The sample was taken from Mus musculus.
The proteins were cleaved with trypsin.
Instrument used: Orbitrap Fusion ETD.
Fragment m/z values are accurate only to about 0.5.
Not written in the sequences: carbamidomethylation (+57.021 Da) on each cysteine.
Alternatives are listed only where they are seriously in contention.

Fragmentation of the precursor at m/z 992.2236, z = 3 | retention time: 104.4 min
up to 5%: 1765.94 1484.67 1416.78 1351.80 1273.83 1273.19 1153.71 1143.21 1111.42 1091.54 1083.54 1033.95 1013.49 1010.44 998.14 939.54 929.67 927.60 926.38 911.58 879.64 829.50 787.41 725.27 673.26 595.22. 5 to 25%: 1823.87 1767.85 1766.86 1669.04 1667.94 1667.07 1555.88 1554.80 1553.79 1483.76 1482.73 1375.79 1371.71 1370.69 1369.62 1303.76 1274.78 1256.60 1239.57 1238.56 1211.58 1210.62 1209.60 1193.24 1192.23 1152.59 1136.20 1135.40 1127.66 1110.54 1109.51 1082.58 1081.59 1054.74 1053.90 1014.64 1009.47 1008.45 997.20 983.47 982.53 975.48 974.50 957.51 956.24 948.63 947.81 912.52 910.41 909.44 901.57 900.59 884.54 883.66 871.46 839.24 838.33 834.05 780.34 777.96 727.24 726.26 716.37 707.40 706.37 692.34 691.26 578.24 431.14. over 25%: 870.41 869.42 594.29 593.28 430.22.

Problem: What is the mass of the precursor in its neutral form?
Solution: 2973.649 Da; that is (m/z − 1.00728) times 3.

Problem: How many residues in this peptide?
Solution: Residues: 27.

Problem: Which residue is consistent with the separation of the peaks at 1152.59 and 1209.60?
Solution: The gap equals 57.01 and corresponds to glycine (G), which has a residue mass of 57.02.

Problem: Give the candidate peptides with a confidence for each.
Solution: MLDFAIFAVTFLLALVGAVLYLYPASR
Match confidence: 0.99
Also possible: none

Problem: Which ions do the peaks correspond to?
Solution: y(4) = 430.22 | y(4) iso1 = 431.14 | b(5) = 578.24 | y(5) = 593.28 | y(5) iso1 = 594.29 | b(6)-H2O = 673.26 | b(6) = 691.26 | b(6) iso1 = 692.34 | y(6) = 706.37 | y(6) iso1 = 707.40 | b(15) 2+ = 834.05 | b(7) = 838.33 | b(7) iso1 = 839.24 | y(7) = 869.42 | b(16) 2+ = 883.66 | b(8) = 909.44 | y(8) = 982.53 | y(8) iso1 = 983.47 | b(19) 2+ = 997.20 | b(9) = 1008.45 | b(9) iso1 = 1009.47 | b(20) 2+ = 1053.90 | y(9) = 1081.59 | y(9) iso1 = 1082.58 | b(10)-H2O = 1091.54 | b(10) = 1109.51 | b(21) 2+ = 1135.40 | y(10) = 1152.59 | y(10) iso1 = 1153.71 | y(11) = 1209.60 | y(11) iso1 = 1210.62 | b(11)-H2O = 1238.56 | b(11)-H2O iso1 = 1239.57 | b(11) = 1256.60 | b(23) 2+ = 1273.19 | b(12) = 1369.62 | b(13) = 1482.73 | b(14) = 1553.79 | b(14) iso1 = 1554.80 | b(16) = 1765.94

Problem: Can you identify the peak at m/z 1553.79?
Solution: That's b(14) at m/z 1553.79, in other words the first 14 residues (MLDFAIFAVTFLLA), charge 1+.

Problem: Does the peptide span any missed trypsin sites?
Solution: Missed sites: 0.